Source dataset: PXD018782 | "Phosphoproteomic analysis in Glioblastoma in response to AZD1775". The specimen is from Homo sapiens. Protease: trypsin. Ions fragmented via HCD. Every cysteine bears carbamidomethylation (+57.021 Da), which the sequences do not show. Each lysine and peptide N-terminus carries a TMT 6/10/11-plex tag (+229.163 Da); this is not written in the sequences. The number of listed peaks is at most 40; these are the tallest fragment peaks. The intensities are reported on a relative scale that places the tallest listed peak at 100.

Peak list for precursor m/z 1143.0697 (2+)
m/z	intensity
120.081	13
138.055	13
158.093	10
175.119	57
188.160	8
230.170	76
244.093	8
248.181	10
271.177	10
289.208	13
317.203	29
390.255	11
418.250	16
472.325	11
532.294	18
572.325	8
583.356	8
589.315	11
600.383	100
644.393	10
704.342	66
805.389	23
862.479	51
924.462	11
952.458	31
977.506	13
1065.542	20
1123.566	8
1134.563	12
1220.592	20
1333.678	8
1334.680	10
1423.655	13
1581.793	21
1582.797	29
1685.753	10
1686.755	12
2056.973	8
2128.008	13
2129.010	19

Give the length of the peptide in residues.
The peptide has 19 residues.

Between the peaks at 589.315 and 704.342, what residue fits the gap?
Gap: 115.027 | Match: aspartate (D) | Residue mass: 115.027

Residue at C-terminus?
R = arginine.

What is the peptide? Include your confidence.
1. STNGDTFLGGEDFDQALLR, confident

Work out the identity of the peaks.
120.081: immonium F, 158.093: y1-NH3, 175.119: y1, 230.170: cleaved tag, 244.093: internal-DQ, 271.177: y2-NH3, 289.208: a1, 317.203: b1, 390.255: a2, 418.250: b2, 472.325: y4, 532.294: b3, 583.356: y5-NH3, 589.315: b4, 600.383: y5, 704.342: b5, 805.389: b6, 862.479: y7, 924.462: a7, 952.458: b7, 977.506: y8, 1065.542: b8, 1134.563: precursor-NH3++, 1220.592: y11, 1333.678: y12, 1334.680: y12 M+1, 1423.655: b12, 1581.793: y14, 1582.797: y14 M+1, 1685.753: b14, 1686.755: b14 M+1

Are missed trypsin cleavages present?
Count: 0.

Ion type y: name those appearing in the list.
y1, y4, y5, y7, y8, y11, y12 and y14.